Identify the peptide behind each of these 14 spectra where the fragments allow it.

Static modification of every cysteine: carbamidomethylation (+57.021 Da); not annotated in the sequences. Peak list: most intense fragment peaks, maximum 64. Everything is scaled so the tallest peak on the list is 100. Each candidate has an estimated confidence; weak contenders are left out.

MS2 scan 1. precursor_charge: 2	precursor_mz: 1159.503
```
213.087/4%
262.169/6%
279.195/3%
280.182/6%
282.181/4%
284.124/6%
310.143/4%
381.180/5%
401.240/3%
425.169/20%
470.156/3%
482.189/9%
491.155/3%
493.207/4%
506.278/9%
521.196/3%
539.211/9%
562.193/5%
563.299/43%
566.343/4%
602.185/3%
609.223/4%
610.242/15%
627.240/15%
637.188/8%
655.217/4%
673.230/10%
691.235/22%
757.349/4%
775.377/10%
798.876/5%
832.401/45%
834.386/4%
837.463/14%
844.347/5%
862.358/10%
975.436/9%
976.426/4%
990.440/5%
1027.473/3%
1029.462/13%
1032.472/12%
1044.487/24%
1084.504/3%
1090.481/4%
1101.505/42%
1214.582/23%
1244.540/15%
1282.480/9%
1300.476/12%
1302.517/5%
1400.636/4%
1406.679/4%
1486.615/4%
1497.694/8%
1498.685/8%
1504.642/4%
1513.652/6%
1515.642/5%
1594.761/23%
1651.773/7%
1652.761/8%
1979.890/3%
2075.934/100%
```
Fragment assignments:
y2-NH3 262.169
y2 279.195
b3-H2O 282.181
b4 401.240
y5 566.343
y8 837.463
y14-H2O 1504.642
y16-H3PO4 1652.761
Peptide call: VSITS[+79.9663]EVESTSNS[+79.9663]PSSSSLQK[+4.0251], 25%; or VSITSEVES[+79.9663]TSNS[+79.9663]PSSSSLQK[+4.0251], 15%; or VSITSEVESTS[+79.9663]NS[+79.9663]PSSSSLQK[+4.0251], 15%; or VSITSEVEST[+79.9663]SNS[+79.9663]PSSSSLQK[+4.0251], 5%
Positional isomers that this scan does not fully resolve.
Measured neutral mass: 2316.991 Da

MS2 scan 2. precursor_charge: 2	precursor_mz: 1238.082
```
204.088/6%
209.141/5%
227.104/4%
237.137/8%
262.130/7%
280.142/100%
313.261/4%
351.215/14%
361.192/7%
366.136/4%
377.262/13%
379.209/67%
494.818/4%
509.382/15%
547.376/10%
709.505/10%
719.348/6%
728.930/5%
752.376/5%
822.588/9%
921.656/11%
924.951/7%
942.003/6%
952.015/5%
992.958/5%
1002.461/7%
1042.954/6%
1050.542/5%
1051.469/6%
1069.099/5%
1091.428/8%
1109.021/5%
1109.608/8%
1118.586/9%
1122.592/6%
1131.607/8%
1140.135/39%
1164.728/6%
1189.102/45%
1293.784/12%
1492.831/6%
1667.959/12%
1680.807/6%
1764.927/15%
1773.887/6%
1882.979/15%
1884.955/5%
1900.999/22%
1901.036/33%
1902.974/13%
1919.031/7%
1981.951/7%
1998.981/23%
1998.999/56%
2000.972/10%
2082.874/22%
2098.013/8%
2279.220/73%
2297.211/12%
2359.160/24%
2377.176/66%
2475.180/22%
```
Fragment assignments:
b3-H2O 262.130
b3 280.142
a4 351.215
y3 377.262
b4 379.209
y4 509.382
y6 709.505
b7 719.348
y7 822.588
y8 921.656
y10 1164.728
precursor-H3PO4²⁺ 1189.102
y11 1293.784
y17-H3PO4 1998.981
b19-H3PO4 2098.013
precursor 2475.180
Peptide call: AAHVPENS[+79.9663]DT[+79.9663]EQDVLTVK[+4.0251]PVR[+6.0201], 99%
Elemental formula: C92[13C]6H159[2H]4N29O41P2
Intensity explained: 38%
Bonds covered: 10 of 20
Taxon: Homo sapiens
Measured neutral mass: 2474.149 Da

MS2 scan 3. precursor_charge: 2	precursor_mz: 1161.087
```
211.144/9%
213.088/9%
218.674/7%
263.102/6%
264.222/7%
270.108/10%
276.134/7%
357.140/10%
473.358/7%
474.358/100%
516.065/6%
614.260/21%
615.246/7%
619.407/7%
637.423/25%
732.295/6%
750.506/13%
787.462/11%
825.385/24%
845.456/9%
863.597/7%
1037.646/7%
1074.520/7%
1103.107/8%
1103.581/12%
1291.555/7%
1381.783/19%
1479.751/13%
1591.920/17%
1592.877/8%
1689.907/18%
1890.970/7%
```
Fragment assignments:
int(PL) 211.144
int(PD) 213.088
y2 264.222
int(GPD) 270.108
b2 276.134
int(SGPD) 357.140
y4 474.358
b6-H2O 614.260
b6-NH3 615.246
y5 637.423
y6 750.506
b8-NH3 825.385
y15²⁺ 845.456
y7 863.597
y9 1037.646
y13-H3PO4 1381.783
y13 1479.751
y15-H3PO4 1591.920
y15 1689.907
Peptide call: QFSGPDPLSS[+79.9663]TSSSLLYPLIK[+4.0251], 30%; or QFSGPDPLSSTS[+79.9663]SSLLYPLIK[+4.0251], 30%; or QFSGPDPLS[+79.9663]STSSSLLYPLIK[+4.0251], 15%; or QFSGPDPLSST[+79.9663]SSSLLYPLIK[+4.0251], 15%
Positional isomers that this scan does not fully resolve.
Taxon: Homo sapiens
Measured neutral mass: 2320.159 Da

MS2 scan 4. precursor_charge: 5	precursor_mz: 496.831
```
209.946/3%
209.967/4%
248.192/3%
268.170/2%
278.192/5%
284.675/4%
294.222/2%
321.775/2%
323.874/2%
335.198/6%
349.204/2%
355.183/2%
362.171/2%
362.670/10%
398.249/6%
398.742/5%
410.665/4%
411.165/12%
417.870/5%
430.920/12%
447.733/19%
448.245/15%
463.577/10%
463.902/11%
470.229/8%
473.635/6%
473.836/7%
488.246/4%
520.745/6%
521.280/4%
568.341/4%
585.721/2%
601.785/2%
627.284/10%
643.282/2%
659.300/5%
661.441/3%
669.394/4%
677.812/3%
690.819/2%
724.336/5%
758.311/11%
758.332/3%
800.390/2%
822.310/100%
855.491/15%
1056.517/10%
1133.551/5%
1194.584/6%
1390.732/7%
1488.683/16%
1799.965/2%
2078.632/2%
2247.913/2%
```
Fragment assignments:
y4²⁺ 284.675
y2 294.222
y5²⁺ 335.198
y9²⁺ 521.280
y4 568.341
y5 669.394
y7 855.491
b8 1056.517
Peptide call: ER[+6.0201]R[+6.0201]EEQTDTS[+79.9663]DGESVTHHIR[+6.0201], 55%; or ER[+6.0201]R[+6.0201]EEQTDT[+79.9663]SDGESVTHHIR[+6.0201], 30%
Positional isomers that this scan does not fully resolve.
Taxon: Homo sapiens
Measured neutral mass: 2479.119 Da

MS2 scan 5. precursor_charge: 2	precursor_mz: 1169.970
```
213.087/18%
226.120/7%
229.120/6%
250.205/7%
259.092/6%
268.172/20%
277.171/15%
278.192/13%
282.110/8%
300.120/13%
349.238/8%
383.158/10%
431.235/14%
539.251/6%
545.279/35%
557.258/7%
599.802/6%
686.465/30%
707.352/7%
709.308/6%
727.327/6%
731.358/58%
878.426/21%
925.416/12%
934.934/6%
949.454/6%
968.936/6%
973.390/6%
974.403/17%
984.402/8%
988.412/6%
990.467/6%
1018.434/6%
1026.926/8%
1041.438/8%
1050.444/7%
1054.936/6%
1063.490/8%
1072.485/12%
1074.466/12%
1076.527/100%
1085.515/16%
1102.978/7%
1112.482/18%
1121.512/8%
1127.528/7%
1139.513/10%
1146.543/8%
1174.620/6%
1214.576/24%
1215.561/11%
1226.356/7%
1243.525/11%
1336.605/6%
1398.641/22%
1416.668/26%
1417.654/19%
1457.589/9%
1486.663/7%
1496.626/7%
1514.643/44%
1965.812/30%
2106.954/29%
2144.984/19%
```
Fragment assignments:
y2 268.172
int(SPD-H2O) 282.110
int(SPD) 300.120
y3 431.235
b6-H2O 539.251
y4 545.279
b6 557.258
b8-H3PO4 727.327
y5 731.358
y6 878.426
y8 1076.527
y9 1243.525
y12-H3PO4 1416.668
y12-H2O 1496.626
y12 1514.643
Peptide call: LGSPDSTS[+79.9663]PSSS[+79.9663]PTFWNYSR[+6.0201], 85%
Elemental formula: C89[13C]6H139N25O40P2
Intensity explained: 41%
Bonds covered: 9 of 19
Taxon: Homo sapiens
Measured neutral mass: 2337.925 Da

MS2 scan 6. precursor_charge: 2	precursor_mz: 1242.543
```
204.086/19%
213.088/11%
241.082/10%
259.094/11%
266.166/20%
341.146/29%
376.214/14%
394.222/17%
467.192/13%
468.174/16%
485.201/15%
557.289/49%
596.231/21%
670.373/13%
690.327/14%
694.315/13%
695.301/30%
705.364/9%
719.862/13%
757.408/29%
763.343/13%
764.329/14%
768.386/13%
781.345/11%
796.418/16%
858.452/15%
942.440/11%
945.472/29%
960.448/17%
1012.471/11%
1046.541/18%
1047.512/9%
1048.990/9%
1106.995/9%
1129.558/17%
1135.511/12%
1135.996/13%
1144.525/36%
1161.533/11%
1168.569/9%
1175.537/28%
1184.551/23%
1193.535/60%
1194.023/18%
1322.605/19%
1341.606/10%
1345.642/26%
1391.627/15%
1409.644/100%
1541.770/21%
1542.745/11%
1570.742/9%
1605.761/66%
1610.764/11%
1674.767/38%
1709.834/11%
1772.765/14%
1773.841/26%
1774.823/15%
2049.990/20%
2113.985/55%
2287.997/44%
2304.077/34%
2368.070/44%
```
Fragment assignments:
int(PD) 213.088
y2 266.166
int(PDQ) 341.146
y3-H2O 376.214
y3 394.222
b5-H2O 467.192
b5-NH3 468.174
b5 485.201
y4 557.289
b6-NH3 596.231
y5 670.373
b7-H2O 694.315
b7-NH3 695.301
y6 757.408
b8-H3PO4 781.345
y7 858.452
y9 1046.541
y11 1322.605
y12-CH4SO 1345.642
y12-H2O 1391.627
y12 1409.644
y14-CH4SO 1541.770
y14 1605.761
y15 1772.765
y16-H3PO4 1773.841
y19-H3PO4 2113.985
Peptide call: QGSPDQVS[+79.9663]PVSEM[+15.9949]TSTSLYQDK[+4.0251], 99%
Elemental formula: C99H155[2H]4N26O44PS
Intensity explained: 49%
Bonds covered: 12 of 21
Taxon: Homo sapiens
Measured neutral mass: 2483.071 Da

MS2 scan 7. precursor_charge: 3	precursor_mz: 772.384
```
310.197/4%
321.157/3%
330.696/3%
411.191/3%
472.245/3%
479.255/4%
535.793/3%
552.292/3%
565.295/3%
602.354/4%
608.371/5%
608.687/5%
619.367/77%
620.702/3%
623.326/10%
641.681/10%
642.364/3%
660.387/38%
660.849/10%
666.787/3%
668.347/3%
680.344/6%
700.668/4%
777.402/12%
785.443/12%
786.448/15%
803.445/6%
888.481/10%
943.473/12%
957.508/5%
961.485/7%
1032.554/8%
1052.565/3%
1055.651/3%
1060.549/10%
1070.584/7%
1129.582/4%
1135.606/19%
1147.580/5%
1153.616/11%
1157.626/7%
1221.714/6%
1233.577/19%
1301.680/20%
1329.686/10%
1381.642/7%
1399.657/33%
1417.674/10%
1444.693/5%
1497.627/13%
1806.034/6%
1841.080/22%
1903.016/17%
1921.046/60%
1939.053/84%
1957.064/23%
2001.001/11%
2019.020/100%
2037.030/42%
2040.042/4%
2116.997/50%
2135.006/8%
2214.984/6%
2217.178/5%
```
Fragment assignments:
y6²⁺ 330.696
b9-H2O²⁺ 472.245
y9-H3PO4²⁺ 479.255
y10-H3PO4²⁺ 535.793
b4 552.292
b11-H2O²⁺ 565.295
b5 623.326
y6-H2O 642.364
y6 660.387
b7 777.402
y8 888.481
b9-H2O 943.473
y9-H3PO4 957.508
b9 961.485
a10 1032.554
b10 1060.549
y10-H3PO4 1070.584
b11-H2O 1129.582
b11 1147.580
y11-H3PO4 1157.626
b13-H3PO4 1329.686
Peptide call: YR[+6.0201]PEAPGPSVSLS[+79.9663]PMPPSEVK[+4.0251], 90%
Elemental formula: C93[13C]6H154[2H]4N25O34PS
Intensity explained: 18%
Bonds covered: 8 of 20
Taxon: Homo sapiens
Measured neutral mass: 2314.130 Da

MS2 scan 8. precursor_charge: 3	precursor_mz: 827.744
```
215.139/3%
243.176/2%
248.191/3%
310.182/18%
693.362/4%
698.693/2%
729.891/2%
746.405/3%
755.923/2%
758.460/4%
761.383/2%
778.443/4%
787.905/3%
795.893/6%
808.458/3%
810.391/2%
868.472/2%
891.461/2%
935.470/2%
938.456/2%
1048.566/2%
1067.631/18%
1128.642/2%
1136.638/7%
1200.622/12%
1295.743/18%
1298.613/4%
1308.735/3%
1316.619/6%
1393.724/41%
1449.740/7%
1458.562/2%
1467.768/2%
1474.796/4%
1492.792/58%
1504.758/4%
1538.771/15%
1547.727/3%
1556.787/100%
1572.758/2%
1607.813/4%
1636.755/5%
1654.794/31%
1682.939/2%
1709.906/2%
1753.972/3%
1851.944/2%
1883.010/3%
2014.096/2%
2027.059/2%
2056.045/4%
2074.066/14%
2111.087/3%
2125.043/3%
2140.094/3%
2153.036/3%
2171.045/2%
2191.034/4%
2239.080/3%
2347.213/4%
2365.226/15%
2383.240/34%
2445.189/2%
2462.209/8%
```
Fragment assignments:
a2 215.139
y2 310.182
y13-H3PO4²⁺ 755.923
y7 808.458
y9 1067.631
y10-H3PO4 1136.638
b13-H3PO4 1316.619
y15-H3PO4 1682.939
y14 1709.906
y16-H3PO4 1753.972
y16 1851.944
y17-H3PO4 1883.010
y19-H3PO4 2027.059
b20-H3PO4 2074.066
y19 2125.043
y20 2239.080
Peptide call: ELNGSEAATPR[+6.0201]DS[+79.9663]PR[+6.0201]PGK[+4.0251]PDER[+6.0201], 95%
Elemental formula: C79[13C]18H156[2H]4N33O40P
Intensity explained: 17%
Bonds covered: 7 of 21
Taxon: Homo sapiens
Measured neutral mass: 2480.210 Da

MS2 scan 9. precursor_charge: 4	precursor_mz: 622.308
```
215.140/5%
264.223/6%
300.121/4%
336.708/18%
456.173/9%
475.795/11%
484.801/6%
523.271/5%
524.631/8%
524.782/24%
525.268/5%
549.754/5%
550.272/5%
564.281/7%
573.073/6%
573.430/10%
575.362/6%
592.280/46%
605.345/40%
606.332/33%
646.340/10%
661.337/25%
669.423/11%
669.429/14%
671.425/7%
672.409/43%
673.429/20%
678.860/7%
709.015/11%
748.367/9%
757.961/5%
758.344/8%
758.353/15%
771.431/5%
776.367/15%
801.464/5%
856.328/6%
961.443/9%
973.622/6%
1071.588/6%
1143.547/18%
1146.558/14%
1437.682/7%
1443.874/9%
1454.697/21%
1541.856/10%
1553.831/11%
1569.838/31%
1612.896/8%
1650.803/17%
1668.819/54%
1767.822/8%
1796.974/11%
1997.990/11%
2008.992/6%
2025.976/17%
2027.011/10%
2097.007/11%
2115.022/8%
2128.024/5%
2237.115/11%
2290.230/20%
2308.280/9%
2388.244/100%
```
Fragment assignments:
y2 264.223
b12-H3PO4²⁺ 549.754
y5 573.430
b6-H3PO4 592.280
y15-H3PO4²⁺ 757.961
y14²⁺ 771.431
b8-H3PO4 776.367
y16-H3PO4²⁺ 801.464
b8-H2O 856.328
b11-H3PO4 961.443
y9-H3PO4 973.622
y9 1071.588
y14-H3PO4 1443.874
y14 1541.856
y15 1612.896
y17 1796.974
b20-H3PO4 2025.976
Peptide call: R[+6.0201]SESGS[+79.9663]PSAGGHSK[+4.0251]PPHS[+79.9663]PLVLK[+4.0251], 75%; or R[+6.0201]SES[+79.9663]GSPSAGGHSK[+4.0251]PPHS[+79.9663]PLVLK[+4.0251], 5%; or R[+6.0201]S[+79.9663]ESGSPSAGGHSK[+4.0251]PPHS[+79.9663]PLVLK[+4.0251], 5%
Positional isomers that this scan does not fully resolve.
Taxon: Homo sapiens
Measured neutral mass: 2485.203 Da

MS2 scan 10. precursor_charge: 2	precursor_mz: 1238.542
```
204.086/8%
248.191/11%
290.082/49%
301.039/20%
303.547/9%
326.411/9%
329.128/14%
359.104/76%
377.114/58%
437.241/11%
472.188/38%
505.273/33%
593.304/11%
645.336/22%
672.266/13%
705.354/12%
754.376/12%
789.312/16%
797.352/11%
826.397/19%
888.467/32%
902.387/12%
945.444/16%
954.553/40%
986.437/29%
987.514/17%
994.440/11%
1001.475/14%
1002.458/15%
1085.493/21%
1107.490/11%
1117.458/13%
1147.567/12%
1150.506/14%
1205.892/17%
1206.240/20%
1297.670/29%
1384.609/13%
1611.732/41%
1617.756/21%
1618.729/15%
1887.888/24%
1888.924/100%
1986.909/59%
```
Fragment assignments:
y2 248.191
b2 290.082
int(PAC) 329.128
b3-H2O 359.104
b3 377.114
b4-H2O 472.188
y4 505.273
y6-H3PO4 645.336
y5 672.266
y9-H3PO4 888.467
y9 986.437
y10-H3PO4 987.514
y10 1085.493
y18-H3PO4 1888.924
y18 1986.909
Peptide call: CESIPACTTEELVSGVAS[+79.9663]PCPK[+4.0251], 90%
Elemental formula: C98H159[2H]4N26O40PS3
Intensity explained: 55%
Bonds covered: 8 of 21
Taxon: Homo sapiens
Measured neutral mass: 2475.069 Da

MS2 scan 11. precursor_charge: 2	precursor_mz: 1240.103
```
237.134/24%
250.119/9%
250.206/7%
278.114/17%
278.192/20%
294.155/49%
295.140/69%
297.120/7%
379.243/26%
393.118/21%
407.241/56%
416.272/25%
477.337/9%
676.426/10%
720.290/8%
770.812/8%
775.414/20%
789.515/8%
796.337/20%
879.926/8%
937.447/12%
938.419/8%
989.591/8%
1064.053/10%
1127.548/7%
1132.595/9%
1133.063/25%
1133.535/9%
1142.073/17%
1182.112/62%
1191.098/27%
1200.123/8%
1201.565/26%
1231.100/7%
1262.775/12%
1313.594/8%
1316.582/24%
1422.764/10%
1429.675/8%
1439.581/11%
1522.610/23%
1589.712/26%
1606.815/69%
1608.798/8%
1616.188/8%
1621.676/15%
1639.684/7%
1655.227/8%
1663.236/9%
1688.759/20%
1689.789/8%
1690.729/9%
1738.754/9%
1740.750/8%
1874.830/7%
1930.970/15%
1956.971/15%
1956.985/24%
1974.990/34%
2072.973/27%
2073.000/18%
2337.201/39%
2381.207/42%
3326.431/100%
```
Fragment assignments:
b2 237.134
y2 250.206
b3 294.155
a4 379.243
b4 407.241
y4 477.337
y6 676.426
b8-H3PO4 775.414
y7 789.515
y9 989.591
precursor-H3PO4²⁺ 1191.098
precursor-H2O²⁺ 1231.100
y13 1422.764
y15 1606.815
b16 1690.729
b18 1874.830
y19-H3PO4 1974.990
y19 2072.973
Peptide call: VHGLPTTS[+79.9663]PSGMNMAELAQQVVK[+4.0251], 75%; or VHGLPTT[+79.9663]SPSGMNMAELAQQVVK[+4.0251], 10%; or VHGLPT[+79.9663]TSPSGMNMAELAQQVVK[+4.0251], 10%
Positional isomers that this scan does not fully resolve.
Taxon: Homo sapiens
Measured neutral mass: 2478.191 Da

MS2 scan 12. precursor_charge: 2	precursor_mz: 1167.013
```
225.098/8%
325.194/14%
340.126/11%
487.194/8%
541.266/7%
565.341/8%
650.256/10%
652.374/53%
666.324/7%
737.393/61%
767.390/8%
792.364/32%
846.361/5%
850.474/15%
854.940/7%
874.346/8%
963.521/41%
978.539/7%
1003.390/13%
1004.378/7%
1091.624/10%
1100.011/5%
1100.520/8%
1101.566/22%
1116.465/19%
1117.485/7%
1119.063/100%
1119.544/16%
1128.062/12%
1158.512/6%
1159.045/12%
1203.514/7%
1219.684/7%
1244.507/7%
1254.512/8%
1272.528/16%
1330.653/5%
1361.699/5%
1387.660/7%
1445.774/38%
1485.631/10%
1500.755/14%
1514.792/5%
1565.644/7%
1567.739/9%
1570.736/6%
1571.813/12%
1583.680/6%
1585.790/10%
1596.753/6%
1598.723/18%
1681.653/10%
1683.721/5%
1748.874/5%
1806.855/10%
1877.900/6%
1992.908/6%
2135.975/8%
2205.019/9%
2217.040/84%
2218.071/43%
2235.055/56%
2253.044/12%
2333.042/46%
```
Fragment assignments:
b2 225.098
b3 340.126
b4 487.194
y5 565.341
b5 650.256
y6 652.374
y7 767.390
b7 874.346
y9 963.521
b8 1003.390
b9 1116.465
precursor-NH3²⁺ 1158.512
b10 1203.514
b11-H3PO4 1272.528
y12 1330.653
y13-H3PO4 1361.699
b14-H3PO4 1583.680
y15-H3PO4 1585.790
y14 1596.753
b14 1681.653
y16-H3PO4 1748.874
Peptide call: SHDFYSHELSS[+79.9663]PVDSPSSLR[+6.0201], 98%
Elemental formula: C91[13C]6H144N27O38P
Intensity explained: 25%
Bonds covered: 13 of 19
Taxon: Homo sapiens
Measured neutral mass: 2332.011 Da

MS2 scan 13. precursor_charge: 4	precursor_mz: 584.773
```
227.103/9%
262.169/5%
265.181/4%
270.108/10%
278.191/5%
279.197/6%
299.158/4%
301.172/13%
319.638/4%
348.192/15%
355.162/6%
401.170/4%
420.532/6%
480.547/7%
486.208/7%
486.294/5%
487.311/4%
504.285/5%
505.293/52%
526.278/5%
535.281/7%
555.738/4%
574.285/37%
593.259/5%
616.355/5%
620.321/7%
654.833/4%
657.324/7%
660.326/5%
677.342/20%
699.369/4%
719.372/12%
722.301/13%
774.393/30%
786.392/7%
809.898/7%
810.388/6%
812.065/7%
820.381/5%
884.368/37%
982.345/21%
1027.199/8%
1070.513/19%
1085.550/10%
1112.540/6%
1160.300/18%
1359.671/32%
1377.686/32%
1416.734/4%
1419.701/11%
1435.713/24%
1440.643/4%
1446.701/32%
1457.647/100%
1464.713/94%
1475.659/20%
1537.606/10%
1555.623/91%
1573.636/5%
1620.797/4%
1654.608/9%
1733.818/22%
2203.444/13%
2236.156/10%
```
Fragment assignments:
y2-NH3 262.169
int(PGD) 270.108
y2 279.197
int(PEQ) 355.162
y4 505.293
y10-NH3²⁺ 555.738
b5 593.259
y5 620.321
b11²⁺ 654.833
y6 677.342
b6 722.301
y7 774.393
b15-H3PO4²⁺ 809.898
b9 1112.540
b12-H2O 1377.686
b13-H3PO4 1464.713
b16-H3PO4 1733.818
Peptide call: GDR[+6.0201]EEEVER[+6.0201]PVSS[+79.9663]PGDPEQK[+4.0251], 65%; or GDR[+6.0201]EEEVER[+6.0201]PVS[+79.9663]SPGDPEQK[+4.0251], 25%
Positional isomers that this scan does not fully resolve.
Taxon: Homo sapiens
Measured neutral mass: 2335.063 Da

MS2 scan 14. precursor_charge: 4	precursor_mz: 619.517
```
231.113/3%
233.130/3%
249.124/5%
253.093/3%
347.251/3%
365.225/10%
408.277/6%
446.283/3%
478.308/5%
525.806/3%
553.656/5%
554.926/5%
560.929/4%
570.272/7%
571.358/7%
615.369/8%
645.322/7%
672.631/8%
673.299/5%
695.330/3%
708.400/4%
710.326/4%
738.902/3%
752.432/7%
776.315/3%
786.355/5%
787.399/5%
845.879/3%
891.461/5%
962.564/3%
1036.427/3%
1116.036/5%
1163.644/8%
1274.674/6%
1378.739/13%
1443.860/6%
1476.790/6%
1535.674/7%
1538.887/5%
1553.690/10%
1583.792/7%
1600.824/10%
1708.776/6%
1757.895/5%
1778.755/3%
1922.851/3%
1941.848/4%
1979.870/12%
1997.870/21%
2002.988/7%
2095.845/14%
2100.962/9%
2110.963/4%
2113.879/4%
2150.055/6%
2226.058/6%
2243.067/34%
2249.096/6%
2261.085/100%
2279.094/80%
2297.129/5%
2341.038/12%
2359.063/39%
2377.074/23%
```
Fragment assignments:
b5³⁺ 231.113
a2 249.124
y4 408.277
y6 708.400
y18-H3PO4 2100.962
b18-H3PO4 2113.879
Peptide call: EFDR[+6.0201]HSGSDR[+6.0201]SS[+79.9663]FS[+79.9663]HYSGLK[+4.0251], 5%; or EFDR[+6.0201]HS[+79.9663]GSDR[+6.0201]SSFS[+79.9663]HYSGLK[+4.0251], 5%; or EFDR[+6.0201]HS[+79.9663]GSDR[+6.0201]SS[+79.9663]FSHYSGLK[+4.0251], 5%; or EFDR[+6.0201]HSGSDR[+6.0201]S[+79.9663]SFS[+79.9663]HYSGLK[+4.0251], 5%
Positional isomers that this scan does not fully resolve.
Measured neutral mass: 2474.039 Da

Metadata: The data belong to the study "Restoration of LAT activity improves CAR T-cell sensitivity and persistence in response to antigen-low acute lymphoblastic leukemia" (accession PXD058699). Origin (species): Homo sapiens. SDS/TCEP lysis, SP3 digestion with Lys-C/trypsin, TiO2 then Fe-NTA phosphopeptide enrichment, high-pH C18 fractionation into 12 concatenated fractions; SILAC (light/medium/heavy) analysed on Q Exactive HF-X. Protease used: trypsin. Note that the instrument was Q Exactive HF-X. Peaks come from MaxQuant's processed lists, in which most multiply charged fragments are given as 1+.